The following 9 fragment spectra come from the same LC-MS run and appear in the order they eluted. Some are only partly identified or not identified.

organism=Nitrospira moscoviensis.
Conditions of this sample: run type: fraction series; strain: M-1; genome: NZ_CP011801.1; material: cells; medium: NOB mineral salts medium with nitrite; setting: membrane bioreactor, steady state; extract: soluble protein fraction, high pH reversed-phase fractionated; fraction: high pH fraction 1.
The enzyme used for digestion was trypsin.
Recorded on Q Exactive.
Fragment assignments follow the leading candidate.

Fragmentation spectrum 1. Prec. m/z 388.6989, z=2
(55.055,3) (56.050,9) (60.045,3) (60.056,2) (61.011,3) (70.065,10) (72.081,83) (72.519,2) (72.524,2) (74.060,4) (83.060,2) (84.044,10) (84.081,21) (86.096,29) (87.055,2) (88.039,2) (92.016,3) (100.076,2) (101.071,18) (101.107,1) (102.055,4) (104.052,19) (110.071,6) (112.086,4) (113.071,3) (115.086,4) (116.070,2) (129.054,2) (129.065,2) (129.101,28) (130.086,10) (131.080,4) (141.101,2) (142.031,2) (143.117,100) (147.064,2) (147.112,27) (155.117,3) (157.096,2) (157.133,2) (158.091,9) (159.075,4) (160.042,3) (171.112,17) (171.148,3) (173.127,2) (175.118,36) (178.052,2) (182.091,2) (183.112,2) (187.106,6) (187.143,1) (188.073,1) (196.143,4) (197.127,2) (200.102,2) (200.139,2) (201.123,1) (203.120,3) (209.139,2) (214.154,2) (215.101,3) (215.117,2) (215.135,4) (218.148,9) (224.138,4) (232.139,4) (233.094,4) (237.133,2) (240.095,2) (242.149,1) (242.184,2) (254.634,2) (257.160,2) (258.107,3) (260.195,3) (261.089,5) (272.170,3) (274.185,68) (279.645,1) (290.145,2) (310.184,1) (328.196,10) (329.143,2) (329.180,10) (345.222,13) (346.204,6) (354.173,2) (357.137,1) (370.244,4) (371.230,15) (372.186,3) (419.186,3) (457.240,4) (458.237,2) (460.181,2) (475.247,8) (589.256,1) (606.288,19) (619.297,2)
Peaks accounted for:
* 147.11 = y1 +K
* 218.15 = y2 +A
* 346.20 = y3 +Q
* 475.25 = y4 +E
* 606.29 = y5 +M
* 171.11 = b2 +AV
* 129.10 = y1-18
* 130.09 = y1-17
* 200.14 = y2-18
* 201.12 = y2-17
* 328.20 = y3-18
* 329.18 = y3-17
* 457.24 = y4-18
* 589.26 = y5-17
* 143.12 = a2
* 200.10 = int(QA)
* 233.09 = int(ME-28)
* 240.10 = int(EQ-18)
* 258.11 = int(EQ)
* 261.09 = int(ME)
* 329.14 = int(EQA)
* 460.18 = int(MEQA)
* 72.08 = immonium V
* 84.04 = immonium E-18
* 84.08 = immonium K-17
* 101.07 = immonium Q
* 101.11 = immonium K
* 102.06 = immonium E
* 104.05 = immonium M
Top candidate: AVMEQAK - high
Explained intensity: 55%; Backbone bonds with an ion: 5 of 6; Protein: Gamma-glutamyl phosphate reductase (proA, A0A0K2GAX5)

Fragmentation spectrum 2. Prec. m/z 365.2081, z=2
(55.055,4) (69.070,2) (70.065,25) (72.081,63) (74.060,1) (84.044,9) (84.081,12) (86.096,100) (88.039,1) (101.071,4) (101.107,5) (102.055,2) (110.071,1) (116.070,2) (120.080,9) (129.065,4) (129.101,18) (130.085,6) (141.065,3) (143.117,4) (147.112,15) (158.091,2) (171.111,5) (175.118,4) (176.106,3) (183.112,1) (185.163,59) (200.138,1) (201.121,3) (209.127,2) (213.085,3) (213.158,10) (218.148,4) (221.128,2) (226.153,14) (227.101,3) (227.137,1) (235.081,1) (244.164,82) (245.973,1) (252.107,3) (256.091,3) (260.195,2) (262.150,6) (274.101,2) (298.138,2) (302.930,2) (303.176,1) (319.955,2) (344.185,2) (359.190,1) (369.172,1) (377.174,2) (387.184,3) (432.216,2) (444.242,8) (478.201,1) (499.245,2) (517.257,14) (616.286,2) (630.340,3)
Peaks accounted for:
* 147.11 = y1 +K
* 244.16 = y2 +P
* 359.19 = y3 +D
* 517.26 = y5 +GT
* 630.34 = y6 +I
* 213.16 = b2 +VI
* 129.10 = y1-18
* 130.09 = y1-17
* 226.15 = y2-18
* 227.14 = y2-17
* 499.25 = y5-18
* 185.16 = a2
* 143.12 = int(IG-28)
* 171.11 = int(IG)
* 213.09 = int(DP)
* 256.09 = int(GTD-18)
* 274.10 = int(GTD)
* 387.18 = int(IGTD)
* 70.07 = immonium P
* 72.08 = immonium V
* 74.06 = immonium T
* 84.08 = immonium K-17
* 86.10 = immonium L/I
* 88.04 = immonium D
* 101.11 = immonium K
Top candidate: VIGTDPK - moderate

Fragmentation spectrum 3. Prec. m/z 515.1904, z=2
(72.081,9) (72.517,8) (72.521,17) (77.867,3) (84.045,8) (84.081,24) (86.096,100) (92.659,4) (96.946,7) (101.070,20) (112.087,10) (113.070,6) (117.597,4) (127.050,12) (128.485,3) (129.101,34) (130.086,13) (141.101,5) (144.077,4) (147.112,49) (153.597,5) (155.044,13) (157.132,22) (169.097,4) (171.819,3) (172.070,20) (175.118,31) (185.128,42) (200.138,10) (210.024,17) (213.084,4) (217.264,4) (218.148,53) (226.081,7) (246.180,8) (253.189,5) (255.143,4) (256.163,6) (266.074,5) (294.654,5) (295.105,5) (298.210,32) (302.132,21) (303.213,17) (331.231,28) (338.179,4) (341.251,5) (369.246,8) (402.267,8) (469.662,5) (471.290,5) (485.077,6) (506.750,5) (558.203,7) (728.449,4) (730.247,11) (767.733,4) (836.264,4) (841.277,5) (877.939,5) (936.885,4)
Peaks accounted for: none
Top candidate: none found

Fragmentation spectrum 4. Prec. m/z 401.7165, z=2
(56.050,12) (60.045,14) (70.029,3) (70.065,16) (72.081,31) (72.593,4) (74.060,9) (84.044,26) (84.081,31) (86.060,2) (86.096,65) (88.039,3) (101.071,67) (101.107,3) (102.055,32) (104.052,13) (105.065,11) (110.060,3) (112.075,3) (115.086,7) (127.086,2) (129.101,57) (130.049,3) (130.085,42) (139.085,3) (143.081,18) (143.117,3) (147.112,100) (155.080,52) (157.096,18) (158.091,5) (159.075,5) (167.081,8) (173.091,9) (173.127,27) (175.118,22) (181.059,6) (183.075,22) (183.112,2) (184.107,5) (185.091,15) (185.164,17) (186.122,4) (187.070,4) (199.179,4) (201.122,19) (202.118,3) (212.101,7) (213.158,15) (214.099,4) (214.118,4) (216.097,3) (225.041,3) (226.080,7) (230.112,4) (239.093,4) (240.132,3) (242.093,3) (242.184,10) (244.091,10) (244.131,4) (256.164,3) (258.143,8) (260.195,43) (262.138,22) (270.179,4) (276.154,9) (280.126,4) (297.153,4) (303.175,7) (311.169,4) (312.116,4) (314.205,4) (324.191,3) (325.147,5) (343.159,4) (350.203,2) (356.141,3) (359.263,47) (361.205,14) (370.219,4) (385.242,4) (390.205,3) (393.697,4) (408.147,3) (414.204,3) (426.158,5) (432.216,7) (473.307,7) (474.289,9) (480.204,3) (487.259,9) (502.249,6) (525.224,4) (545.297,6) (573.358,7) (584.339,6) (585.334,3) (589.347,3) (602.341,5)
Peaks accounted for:
* 147.11 = y1 +K
* 260.20 = y2 +L
* 359.26 = y3 +V
* 473.31 = y4 +N
* 602.34 = y5 +E
* 129.10 = y1-18
* 130.09 = y1-17
* 242.18 = y2-18
* 584.34 = y5-18
* 183.08 = b2-18
* 312.12 = b3-18
* 426.16 = b4-18
* 525.22 = b5-18
* 102.06 = a1
* 173.09 = a2
* 325.15 = int(ENV-18)
* 343.16 = int(ENV)
* 72.08 = immonium V
* 84.04 = immonium E-18
* 84.08 = immonium K-17
* 86.10 = immonium L/I
* 101.11 = immonium K
Top candidate: EAENVLK - high
Explained intensity: 46%; Backbone bonds with an ion: 5 of 6; Protein: Ribonuclease Y (rny, A0A0K2GHX4)

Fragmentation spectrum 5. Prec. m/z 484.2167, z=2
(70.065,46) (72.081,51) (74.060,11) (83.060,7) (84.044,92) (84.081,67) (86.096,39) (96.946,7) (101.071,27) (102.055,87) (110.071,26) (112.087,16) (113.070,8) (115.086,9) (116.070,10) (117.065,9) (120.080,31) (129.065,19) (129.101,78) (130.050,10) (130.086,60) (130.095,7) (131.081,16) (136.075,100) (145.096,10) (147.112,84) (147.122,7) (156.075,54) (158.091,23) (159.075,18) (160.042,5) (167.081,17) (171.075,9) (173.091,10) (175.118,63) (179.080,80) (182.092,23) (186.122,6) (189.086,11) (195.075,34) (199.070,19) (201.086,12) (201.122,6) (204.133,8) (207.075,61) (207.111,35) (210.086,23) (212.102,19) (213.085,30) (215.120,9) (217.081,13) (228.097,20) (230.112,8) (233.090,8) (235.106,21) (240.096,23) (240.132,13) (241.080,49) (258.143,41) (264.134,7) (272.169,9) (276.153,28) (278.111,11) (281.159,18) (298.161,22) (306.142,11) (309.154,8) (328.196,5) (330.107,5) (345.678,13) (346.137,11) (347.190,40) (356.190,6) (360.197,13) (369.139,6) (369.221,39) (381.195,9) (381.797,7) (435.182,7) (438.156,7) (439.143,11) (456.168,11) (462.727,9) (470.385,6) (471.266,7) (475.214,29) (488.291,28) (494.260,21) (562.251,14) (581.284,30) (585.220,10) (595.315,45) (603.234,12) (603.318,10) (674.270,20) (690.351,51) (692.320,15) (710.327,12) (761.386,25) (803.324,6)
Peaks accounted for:
* 147.11 = y1 +K
* 276.15 = y2 +E
* 347.19 = y3 +A
* 494.26 = y4 +F
* 581.28 = y5 +S
* 710.33 = y6 +E
* 129.10 = y1-18
* 130.09 = y1-17
* 258.14 = y2-18
* 692.32 = y6-18
* 240.10 = b2-18
* 241.08 = b2-17
* 369.14 = b3-18
* 456.17 = b4-18
* 603.23 = b5-18
* 674.27 = b6-18
* 803.32 = b7-18
* 101.07 = a1
* 230.11 = a2
* 475.21 = prec-18(2+)
* 306.14 = int(SFA)
* 435.18 = int(ESFA)
* 84.04 = immonium E-18
* 84.08 = immonium K-17
* 102.06 = immonium E
* 120.08 = immonium F
Top candidate: QEESFAEK - high
Explained intensity: 38%; Backbone bonds with an ion: 6 of 7; Protein: 6-phosphogluconate dehydrogenase (Decarboxylating) (gnd, A0A0K2GAZ1)

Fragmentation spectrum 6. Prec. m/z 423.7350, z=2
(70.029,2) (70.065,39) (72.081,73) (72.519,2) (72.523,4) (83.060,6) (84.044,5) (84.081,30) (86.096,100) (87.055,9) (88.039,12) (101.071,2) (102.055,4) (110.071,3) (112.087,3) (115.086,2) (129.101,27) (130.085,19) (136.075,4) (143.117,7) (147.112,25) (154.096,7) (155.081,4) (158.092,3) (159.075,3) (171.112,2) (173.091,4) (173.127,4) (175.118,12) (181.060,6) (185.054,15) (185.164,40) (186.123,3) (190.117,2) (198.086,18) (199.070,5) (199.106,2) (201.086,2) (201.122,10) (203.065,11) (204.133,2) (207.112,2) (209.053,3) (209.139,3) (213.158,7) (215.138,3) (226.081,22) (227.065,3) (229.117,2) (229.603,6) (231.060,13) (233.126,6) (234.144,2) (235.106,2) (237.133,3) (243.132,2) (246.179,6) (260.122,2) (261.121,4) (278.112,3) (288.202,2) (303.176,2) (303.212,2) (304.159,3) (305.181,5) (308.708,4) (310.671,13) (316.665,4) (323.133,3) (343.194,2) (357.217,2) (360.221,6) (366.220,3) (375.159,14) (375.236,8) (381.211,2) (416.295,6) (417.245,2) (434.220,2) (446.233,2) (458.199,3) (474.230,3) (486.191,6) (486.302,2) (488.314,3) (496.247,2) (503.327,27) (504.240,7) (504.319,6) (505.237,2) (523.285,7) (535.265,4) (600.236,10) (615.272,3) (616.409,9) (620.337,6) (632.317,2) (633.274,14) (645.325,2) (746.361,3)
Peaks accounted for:
* 147.11 = y1 +K
* 303.21 = y2 +R
* 416.30 = y3 +L
* 503.33 = y4 +S
* 616.41 = y5 +L
* 308.71 = y5(2+)
* 366.22 = y6(2+) +D
* 231.06 = b2 +DD
* 129.10 = y1-18
* 130.09 = y1-17
* 486.30 = y4-17
* 357.22 = y6-18(2+)
* 88.04 = a1
* 203.07 = a2
* 84.08 = immonium K-17
* 86.10 = immonium L/I
* 112.09 = immonium R-17
Top candidate: DDLSLRK - high
Explained intensity: 35%; Backbone bonds with an ion: 6 of 6; Protein: Bifunctional protein PyrR (pyrR, A0A0K2GFJ4)

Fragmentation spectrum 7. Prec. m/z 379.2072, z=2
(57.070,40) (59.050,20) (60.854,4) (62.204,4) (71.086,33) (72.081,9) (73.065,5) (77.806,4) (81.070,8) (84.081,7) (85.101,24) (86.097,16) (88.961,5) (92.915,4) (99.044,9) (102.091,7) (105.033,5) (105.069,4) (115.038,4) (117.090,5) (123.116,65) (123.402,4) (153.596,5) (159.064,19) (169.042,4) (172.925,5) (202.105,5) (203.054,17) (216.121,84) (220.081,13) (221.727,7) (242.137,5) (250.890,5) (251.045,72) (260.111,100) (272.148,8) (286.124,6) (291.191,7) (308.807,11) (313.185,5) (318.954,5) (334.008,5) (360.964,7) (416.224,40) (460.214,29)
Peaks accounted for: none
Top candidate: none found

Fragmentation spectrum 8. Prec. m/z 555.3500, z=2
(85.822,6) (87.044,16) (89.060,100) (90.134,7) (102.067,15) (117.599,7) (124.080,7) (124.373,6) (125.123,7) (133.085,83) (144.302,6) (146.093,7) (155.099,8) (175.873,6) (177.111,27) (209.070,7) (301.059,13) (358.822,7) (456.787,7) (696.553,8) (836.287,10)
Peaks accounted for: none
Top candidate: unidentified

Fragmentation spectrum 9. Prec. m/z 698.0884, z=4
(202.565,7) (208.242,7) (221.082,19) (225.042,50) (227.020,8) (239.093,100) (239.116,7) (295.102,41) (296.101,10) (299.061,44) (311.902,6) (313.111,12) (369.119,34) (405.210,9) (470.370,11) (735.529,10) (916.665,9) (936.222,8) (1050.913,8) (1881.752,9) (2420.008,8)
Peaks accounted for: none
Top candidate: unassigned